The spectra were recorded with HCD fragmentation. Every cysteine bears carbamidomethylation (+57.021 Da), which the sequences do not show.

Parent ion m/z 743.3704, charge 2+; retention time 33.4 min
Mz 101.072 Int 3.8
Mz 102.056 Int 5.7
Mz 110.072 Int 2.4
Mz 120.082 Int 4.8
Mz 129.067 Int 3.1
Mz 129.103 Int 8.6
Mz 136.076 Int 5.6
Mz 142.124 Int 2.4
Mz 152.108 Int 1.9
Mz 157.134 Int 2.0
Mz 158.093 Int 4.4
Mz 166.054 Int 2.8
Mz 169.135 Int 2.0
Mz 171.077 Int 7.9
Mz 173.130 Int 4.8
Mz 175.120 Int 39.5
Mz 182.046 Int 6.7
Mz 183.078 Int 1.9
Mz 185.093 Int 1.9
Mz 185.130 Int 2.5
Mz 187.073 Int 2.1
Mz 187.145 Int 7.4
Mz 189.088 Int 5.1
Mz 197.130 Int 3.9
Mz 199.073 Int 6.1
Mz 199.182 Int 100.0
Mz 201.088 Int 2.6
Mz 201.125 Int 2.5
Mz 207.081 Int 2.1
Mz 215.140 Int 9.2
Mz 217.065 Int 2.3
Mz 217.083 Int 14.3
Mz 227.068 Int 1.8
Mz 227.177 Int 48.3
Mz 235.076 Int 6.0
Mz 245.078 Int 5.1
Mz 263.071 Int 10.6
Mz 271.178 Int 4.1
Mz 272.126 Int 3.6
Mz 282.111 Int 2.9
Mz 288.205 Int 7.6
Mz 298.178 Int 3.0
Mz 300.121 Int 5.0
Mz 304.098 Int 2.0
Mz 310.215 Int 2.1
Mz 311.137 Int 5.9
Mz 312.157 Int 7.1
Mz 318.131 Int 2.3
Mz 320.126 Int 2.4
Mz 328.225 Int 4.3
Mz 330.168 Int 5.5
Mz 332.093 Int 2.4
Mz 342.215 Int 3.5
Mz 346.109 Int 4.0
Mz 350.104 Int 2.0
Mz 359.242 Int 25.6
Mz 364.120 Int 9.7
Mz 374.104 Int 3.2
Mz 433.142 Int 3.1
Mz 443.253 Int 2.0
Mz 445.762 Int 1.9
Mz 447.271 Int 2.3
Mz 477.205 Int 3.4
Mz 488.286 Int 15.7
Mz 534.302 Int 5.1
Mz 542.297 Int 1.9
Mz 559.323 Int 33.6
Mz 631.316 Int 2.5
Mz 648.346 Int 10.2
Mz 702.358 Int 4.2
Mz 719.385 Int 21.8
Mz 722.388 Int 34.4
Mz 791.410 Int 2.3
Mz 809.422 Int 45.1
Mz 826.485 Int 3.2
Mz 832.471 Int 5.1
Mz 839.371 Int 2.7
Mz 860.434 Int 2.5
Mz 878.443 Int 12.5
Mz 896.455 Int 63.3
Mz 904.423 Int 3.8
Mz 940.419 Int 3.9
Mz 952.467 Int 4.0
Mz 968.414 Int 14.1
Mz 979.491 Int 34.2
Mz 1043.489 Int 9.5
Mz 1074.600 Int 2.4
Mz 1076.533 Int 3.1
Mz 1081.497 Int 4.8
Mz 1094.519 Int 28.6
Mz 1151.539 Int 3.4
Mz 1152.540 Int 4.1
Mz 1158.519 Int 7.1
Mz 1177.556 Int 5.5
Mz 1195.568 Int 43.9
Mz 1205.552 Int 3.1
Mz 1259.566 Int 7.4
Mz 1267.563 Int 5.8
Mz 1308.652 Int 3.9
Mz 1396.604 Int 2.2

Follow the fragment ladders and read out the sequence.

Since the precursor at m/z 743.3704 has charge 2+, its neutral mass is 1484.726 Da.

y-ion ladder, read starting at the C-terminus, from H2O plus a proton (19.018):
y1 175.120: +156.102 = R
y2 288.205: +113.085 = L/I
y3 359.242: +71.037 = A
y4 488.286: +129.044 = E
y5 559.323: +71.037 = A
y6 722.388: +163.065 = Y
y7 809.422: +87.034 = S
y8 896.455: +87.033 = S
y9 1043.489: +147.034 = M(+15.99)
y10 1158.519: +115.030 = D
y11 1259.566: +101.047 = T
Last y -> MH+ (whole peptide): 226.17 = a gap consistent with L/I + L/I

The b ladder begins at 1.007 (a proton) and is read from the N-terminus:
b2 227.177: +226.170 = a gap consistent with L/I + L/I
b3 328.225: +101.048 = T
b4 443.253: +115.028 = D

Result: <gap 226.170>TDM[+15.9949]SSYAEALR, incomplete where a mass is shown. L is written for L/I.

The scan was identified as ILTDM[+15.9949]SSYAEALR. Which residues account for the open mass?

226.170 = IL (calculated 226.168)
Total: 1484.718 Da calculated, 1484.726 Da from the precursor.

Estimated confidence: firm, 99%
Annotation:
  175.120 y1
  288.205 y2
  359.242 y3
  488.286 y4
  559.323 y5
  722.388 y6
  809.422 y7
  896.455 y8
  1043.489 y9
  1158.519 y10
  1259.566 y11
  227.177 b2
  328.225 b3
  443.253 b4
  158.093 y1-NH3
  271.178 y2-NH3
  342.215 y3-NH3
  542.297 y5-NH3
  791.410 y7-H2O
  878.443 y8-H2O
  979.491 y9-CH4SO
  1094.519 y10-CH4SO
  1195.568 y11-CH4SO
  1308.652 y12-CH4SO
  310.215 b3-H2O
  199.182 a2
  157.134 internal AL-CO
  183.078 internal AE-H2O
  185.130 internal AL
  187.145 internal LT-CO
  189.088 internal TD-CO
  197.130 internal LT-H2O
  199.073 internal TD-H2O
  201.088 internal AE
  207.081 internal M[+15.9949]S-CO
  215.140 internal LT
  217.065 internal M[+15.9949]S-H2O
  217.083 internal TD
  235.076 internal M[+15.9949]S
  263.071 internal DM[+15.9949]
  272.126 internal AEA
  312.157 internal LTD-H2O
  330.168 internal LTD
  332.093 internal DM[+15.9949]S-H2O
  346.109 internal TDM[+15.9949]-H2O
  350.104 internal DM[+15.9949]S
  364.120 internal TDM[+15.9949]
  477.205 internal LTDM[+15.9949]
  102.056 immonium E
  136.076 immonium Y